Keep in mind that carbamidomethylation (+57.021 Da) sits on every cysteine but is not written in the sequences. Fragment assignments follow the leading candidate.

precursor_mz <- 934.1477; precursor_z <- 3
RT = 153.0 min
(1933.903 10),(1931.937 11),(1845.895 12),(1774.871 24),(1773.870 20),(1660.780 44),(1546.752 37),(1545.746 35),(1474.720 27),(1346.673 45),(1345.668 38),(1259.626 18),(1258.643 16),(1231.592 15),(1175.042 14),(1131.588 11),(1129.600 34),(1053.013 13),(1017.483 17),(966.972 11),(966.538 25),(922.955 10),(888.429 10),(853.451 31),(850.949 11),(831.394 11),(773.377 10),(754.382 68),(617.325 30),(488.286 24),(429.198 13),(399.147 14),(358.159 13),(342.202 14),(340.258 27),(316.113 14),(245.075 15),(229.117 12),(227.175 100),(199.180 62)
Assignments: 227.175 -> b2; 754.382 -> y6; 199.180 -> a2; 1346.673 -> y11 13C; 1660.780 -> y14; 1345.668 -> y11; 1546.752 -> y13 13C; 1545.746 -> y13; 1129.600 -> y9; 853.451 -> y7; 617.325 -> y5; 1474.720 -> y12; 340.258 -> b3; 966.538 -> y8; 488.286 -> y4; 1774.871 -> y15 13C; 1773.870 -> y15; 1258.643 -> y10; 245.075 -> DE internal; 316.113 -> DEA internal; 342.202 -> ILD internal; 429.198 -> LDEA internal; 358.159 -> LDE internal; 229.117 -> LD internal; 1931.937 -> y17; 773.377 -> y13++; 922.955 -> y16++
Suggested sequence: ILILDEATSALDAESEYLVHEALER
Chance of being right: 0.99
Modified residues: none; Elemental formula: C123H198N30O44; Calculated mass: 2799.4178 Da; Mass error: +1.2 ppm; Bonds covered: 16 of 24; Species: Mytilus edulis; Neutral mass: 2799.421 Da; Order not shown by the fragments: L4-T8, A22-R25

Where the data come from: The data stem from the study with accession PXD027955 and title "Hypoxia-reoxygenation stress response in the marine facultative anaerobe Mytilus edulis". Sample from Mytilus edulis. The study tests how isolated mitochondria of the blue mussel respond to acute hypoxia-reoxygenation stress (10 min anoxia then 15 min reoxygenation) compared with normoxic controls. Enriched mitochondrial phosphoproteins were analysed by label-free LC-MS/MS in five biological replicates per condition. Digestion protease: trypsin. Mass spectrometer: Q Exactive.